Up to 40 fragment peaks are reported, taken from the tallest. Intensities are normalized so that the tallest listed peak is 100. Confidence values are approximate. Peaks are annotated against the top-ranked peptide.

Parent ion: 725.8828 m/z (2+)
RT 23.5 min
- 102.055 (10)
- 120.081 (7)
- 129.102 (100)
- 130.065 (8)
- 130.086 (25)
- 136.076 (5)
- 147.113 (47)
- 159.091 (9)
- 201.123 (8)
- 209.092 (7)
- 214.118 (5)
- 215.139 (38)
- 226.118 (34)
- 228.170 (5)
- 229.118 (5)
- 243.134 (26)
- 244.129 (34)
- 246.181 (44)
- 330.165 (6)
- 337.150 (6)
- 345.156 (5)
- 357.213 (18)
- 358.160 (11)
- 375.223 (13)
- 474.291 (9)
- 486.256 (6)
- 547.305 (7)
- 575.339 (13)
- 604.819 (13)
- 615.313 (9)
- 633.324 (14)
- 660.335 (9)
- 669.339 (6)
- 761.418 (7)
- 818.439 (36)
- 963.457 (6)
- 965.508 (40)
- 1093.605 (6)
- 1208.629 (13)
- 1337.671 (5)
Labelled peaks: 102.055 (E immonium), 120.081 (F immonium), 129.102 (y1-H2O), 130.086 (y1-NH3), 147.113 (y1), 159.091 (W immonium), 201.123 (internal-TV), 215.139 (a2), 228.170 (y2-H2O), 229.118 (internal-VE), 243.134 (b2), 244.129 (internal-DK), 246.181 (y2), 330.165 (a3), 345.156 (internal-GWT), 357.213 (y3-H2O), 358.160 (b3), 375.223 (y3), 474.291 (y4), 486.256 (b4), 547.305 (y9^2), 575.339 (y5), 604.819 (y10^2), 615.313 (b5-H2O), 633.324 (b5), 660.335 (y11-H2O^2), 669.339 (y11^2), 761.418 (y6), 818.439 (y7), 965.508 (y8), 1093.605 (y9), 1208.629 (y10), 1337.671 (y11)
Peptide call: IEDKFGWTVEVK - firm
Modifications: none; Calculated mass: 1449.7504 Da; Explained intensity: 90%; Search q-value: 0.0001; Source protein: Branched-chain-amino-acid aminotransferase (Cthe_0856, A3DDR1); Position in protein: 345-356; Neutral mass: 1449.751 Da; Order not shown by the fragments: none

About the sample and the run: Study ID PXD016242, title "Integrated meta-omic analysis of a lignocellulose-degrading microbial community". Recorded for this sample: organism: SEM1b microbial consortium (Ruminiclostridium thermocellum, Coprothermobacter proteolyticus, Methanothermobacter thermautotrophicus and others); material: cells from culture; medium: spruce cellulose medium; time: 13 h. The protease used was trypsin. Fragment spectra were generated by HCD and measured on Q Exactive.